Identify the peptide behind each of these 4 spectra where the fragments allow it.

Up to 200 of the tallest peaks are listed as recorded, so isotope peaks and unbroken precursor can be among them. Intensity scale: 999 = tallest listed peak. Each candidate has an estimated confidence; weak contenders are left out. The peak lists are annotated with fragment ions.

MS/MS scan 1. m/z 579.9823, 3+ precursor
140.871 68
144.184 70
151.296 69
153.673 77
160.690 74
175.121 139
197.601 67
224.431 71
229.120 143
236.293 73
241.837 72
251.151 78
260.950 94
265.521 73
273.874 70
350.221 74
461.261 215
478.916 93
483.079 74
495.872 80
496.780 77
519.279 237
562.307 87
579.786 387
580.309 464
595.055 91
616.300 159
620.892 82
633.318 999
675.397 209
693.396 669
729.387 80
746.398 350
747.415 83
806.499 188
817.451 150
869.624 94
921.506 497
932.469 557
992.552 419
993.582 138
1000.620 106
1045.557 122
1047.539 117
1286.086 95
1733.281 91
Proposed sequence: no peptide assigned
Measured neutral mass: 1736.925 Da

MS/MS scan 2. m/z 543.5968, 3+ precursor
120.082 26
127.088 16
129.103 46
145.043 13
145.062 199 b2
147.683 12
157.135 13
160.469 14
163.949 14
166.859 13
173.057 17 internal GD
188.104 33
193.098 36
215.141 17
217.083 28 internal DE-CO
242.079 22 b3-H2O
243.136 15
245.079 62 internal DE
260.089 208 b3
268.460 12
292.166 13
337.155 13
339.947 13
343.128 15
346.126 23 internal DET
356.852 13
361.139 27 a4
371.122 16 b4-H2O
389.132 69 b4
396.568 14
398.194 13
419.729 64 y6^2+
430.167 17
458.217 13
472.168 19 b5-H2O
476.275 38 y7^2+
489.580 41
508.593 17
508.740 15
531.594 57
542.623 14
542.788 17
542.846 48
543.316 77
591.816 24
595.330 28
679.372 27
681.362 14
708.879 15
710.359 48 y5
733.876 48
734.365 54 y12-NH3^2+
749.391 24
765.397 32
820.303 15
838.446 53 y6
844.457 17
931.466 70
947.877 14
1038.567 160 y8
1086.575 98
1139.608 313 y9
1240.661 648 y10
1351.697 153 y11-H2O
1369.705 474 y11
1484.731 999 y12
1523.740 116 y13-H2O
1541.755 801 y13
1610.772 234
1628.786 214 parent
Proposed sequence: SGDETTSLKD(+57.02)YVTR
Confidence: 40%
Measured neutral mass: 1627.769 Da

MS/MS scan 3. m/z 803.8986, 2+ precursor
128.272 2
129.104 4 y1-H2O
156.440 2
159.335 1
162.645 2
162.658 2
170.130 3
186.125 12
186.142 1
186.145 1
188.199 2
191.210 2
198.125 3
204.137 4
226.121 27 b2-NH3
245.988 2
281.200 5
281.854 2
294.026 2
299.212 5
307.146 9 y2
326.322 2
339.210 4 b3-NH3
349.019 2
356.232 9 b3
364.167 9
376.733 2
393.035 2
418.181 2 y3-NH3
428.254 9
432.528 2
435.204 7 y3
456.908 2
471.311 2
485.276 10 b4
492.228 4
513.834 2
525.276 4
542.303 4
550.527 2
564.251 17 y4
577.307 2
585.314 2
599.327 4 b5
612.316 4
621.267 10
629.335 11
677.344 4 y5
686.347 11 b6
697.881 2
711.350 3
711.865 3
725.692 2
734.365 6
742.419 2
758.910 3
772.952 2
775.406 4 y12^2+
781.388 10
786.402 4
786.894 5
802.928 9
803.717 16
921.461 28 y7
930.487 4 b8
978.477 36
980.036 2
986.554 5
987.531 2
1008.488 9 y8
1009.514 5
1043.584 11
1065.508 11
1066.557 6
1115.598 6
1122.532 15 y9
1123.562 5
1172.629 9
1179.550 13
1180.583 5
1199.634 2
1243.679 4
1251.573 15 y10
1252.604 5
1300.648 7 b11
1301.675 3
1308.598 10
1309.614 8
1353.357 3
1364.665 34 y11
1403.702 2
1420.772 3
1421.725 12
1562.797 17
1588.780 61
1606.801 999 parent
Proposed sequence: GK(+57.02)LENSPFIEQC(+57.02)K
Confidence: 20%
Alternatives: (+57.02)-GKLENSPFIEQC(+57.02)K (prob. 15%)
The fragments leave the site open.
Measured neutral mass: 1605.783 Da

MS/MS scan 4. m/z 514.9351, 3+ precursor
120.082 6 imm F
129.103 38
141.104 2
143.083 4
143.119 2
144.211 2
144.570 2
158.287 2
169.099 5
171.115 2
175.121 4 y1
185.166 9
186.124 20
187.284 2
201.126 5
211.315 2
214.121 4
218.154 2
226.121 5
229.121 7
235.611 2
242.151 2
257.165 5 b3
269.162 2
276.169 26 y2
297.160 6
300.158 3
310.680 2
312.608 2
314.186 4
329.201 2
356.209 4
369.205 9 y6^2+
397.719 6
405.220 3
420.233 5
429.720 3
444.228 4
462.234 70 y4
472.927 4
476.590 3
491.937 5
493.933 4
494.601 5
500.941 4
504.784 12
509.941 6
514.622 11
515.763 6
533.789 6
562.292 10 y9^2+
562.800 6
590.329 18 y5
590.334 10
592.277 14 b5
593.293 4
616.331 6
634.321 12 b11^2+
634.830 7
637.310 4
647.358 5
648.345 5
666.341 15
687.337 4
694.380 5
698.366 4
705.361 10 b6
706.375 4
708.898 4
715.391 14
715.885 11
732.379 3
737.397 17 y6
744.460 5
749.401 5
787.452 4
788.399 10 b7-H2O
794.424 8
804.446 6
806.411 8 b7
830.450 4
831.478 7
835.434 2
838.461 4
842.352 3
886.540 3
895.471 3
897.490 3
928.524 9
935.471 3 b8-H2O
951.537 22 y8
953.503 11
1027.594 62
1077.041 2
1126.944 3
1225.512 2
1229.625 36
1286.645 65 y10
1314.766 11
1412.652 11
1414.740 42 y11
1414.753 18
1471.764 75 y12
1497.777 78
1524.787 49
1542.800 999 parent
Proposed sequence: AGKYD(+57.02)LTFKGETR
Confidence: 65%
Alternatives: AGK(+57.02)YDLTFKGETR (prob. 5%)
The fragments leave the site open.
Measured neutral mass: 1541.783 Da

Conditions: The sample material stems from Diplonema papillatum. Nitrogen cavitation lysis, sucrose gradient separation of cytosol and mitochondria; urea lysis, reduction, alkylation, trypsin digestion, C18 microtip cleanup; nanoLC C18 2 h gradient, Orbitrap Elite DDA Top15 HCD, label-free. The enzyme used for digestion was trypsin. These spectra were measured on LTQ Orbitrap Elite. Where isotope peaks gave a fragment's charge, it was converted to its singly charged m/z.